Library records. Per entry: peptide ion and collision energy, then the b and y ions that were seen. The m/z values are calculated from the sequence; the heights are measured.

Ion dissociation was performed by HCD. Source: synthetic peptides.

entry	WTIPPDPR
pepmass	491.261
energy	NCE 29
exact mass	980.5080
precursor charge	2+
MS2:
175.119|34 y1
272.172|999 y2
288.134|132 b2
291.156|159 y5²⁺
347.698|8 y6²⁺
387.199|9 y3
484.251|49 y4
581.304|508 y5
694.388|135 y6
710.351|3 b6
795.436|65 y7
$$$$

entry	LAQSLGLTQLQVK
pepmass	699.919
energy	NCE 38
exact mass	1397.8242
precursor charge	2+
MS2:
147.113|852 y1
185.128|792 b2
246.181|420 y2
313.187|426 b3
374.240|390 y3
400.219|252 b4
487.324|526 y4
513.303|287 b5
615.382|255 y5
716.430|746 y6
829.514|179 y7
886.536|999 y8
999.620|307 y9
1086.652|372 y10
$$$$

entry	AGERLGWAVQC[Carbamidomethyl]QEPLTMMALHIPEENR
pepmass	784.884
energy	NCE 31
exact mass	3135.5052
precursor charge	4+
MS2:
129.066|52 b2
175.119|50 y1
258.108|109 b3
289.162|134 y2
322.654|15 y5²⁺
360.193|11 y9³⁺
385.701|53 b7²⁺
414.210|73 b4
418.204|51 y3
421.219|208 b8²⁺
447.725|37 y7²⁺
470.754|115 b9²⁺
504.267|15 y8²⁺
527.294|56 b5
534.783|82 b10²⁺
539.786|22 y9²⁺
547.247|13 y4
551.281|83 y14³⁺
584.315|83 b6
605.306|58 y10²⁺
614.798|76 b11²⁺
644.300|999 y5
670.826|69 y11²⁺
678.828|13 b12²⁺
690.325|37 y17³⁺
721.350|185 y12²⁺
733.011|17 y18³⁺
743.349|72 b13²⁺
757.384|228 y6
770.394|231 b7
777.892|57 y13²⁺
826.418|825 y14²⁺
841.432|681 b8
890.940|154 y15²⁺
894.443|268 y7
940.500|533 b9
954.969|89 y16²⁺
1007.527|100 y8
1034.984|132 y17²⁺
1068.558|211 b10
1078.564|82 y9
1099.014|56 y18²⁺
1148.548|13 y19²⁺
1209.604|58 y10
1228.589|34 b11
1340.645|31 y11
1441.693|29 y12
1485.690|41 b13
1554.777|13 y13
1651.829|31 y14
$$$$

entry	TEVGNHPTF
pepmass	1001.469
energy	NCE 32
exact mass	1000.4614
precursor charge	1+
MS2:
231.098|111 b2
364.187|192 y3
501.230|234 b5
501.246|234 y4
638.289|999 b6
735.342|80 b7
771.378|123 y7
$$$$

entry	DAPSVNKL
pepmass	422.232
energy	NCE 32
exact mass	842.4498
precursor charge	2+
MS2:
132.102|106 y1
187.071|175 b2
260.197|189 y2
284.124|11 b3
329.200|999 y6²⁺
374.240|240 y3
473.308|146 y4
560.340|622 y5
657.393|339 y6
$$$$

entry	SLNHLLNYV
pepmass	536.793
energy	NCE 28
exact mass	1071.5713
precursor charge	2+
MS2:
118.086|248 y1
201.123|71 b2
281.150|400 y2
395.193|30 y3
396.722|86 b7²⁺
452.225|123 b4
478.253|117 b8²⁺
565.309|301 b5
678.393|380 b6
792.436|999 b7
872.462|31 y7
955.500|362 b8
$$$$

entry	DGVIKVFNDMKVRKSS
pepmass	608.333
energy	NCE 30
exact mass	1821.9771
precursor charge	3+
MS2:
106.050|22 y1
173.056|96 b2
193.082|44 y2
272.124|676 b3
321.177|26 y3
352.724|131 y6²⁺
385.208|84 b4
418.245|961 y7²⁺
475.758|52 y8²⁺
477.278|105 y4
494.759|24 b9²⁺
513.303|25 b5
532.779|80 y9²⁺
576.346|349 y5
606.314|330 y10²⁺
612.372|133 b6
655.848|770 y11²⁺
704.441|254 y6
719.895|999 y12²⁺
751.911|18 b13²⁺
759.440|45 b7
776.437|810 y13²⁺
815.958|21 b14²⁺
825.972|44 y14²⁺
835.482|90 y7
859.475|14 b15²⁺
873.483|35 b8
950.509|47 y8
988.510|233 b9
1064.552|40 y9
1119.550|34 b10
1211.620|41 y10
1310.688|23 y11
$$$$

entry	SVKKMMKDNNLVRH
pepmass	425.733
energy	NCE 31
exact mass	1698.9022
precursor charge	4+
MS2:
156.077|765 y1
156.593|7 y2²⁺
187.108|131 b2
206.127|39 y3²⁺
262.669|99 y4²⁺
287.673|8 b5²⁺
312.178|312 y2
319.690|20 y5²⁺
376.198|14 y9³⁺
376.712|21 y6²⁺
392.867|22 b10³⁺
411.246|999 y3
419.878|10 y10³⁺
434.225|66 y7²⁺
443.298|36 b4
462.576|69 y11³⁺
474.754|34 b8²⁺
498.273|102 y8²⁺
505.275|277 y12³⁺
515.618|69 b13³⁺
524.330|184 y4
531.775|85 b9²⁺
538.297|46 y13³⁺
563.793|88 y9²⁺
574.338|32 b5
588.797|189 b10²⁺
629.313|115 y10²⁺
638.373|46 y5
645.339|58 b11²⁺
693.361|163 y11²⁺
705.379|24 b6
752.416|28 y6
867.443|47 y7
995.538|17 y8
1126.579|15 y9
$$$$

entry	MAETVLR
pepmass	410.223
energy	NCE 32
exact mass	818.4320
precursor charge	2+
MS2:
175.119|338 y1
203.085|229 b2
288.203|104 y2
332.127|37 b3
387.271|108 y3
488.319|462 y4
617.362|834 y5
688.399|999 y6
$$$$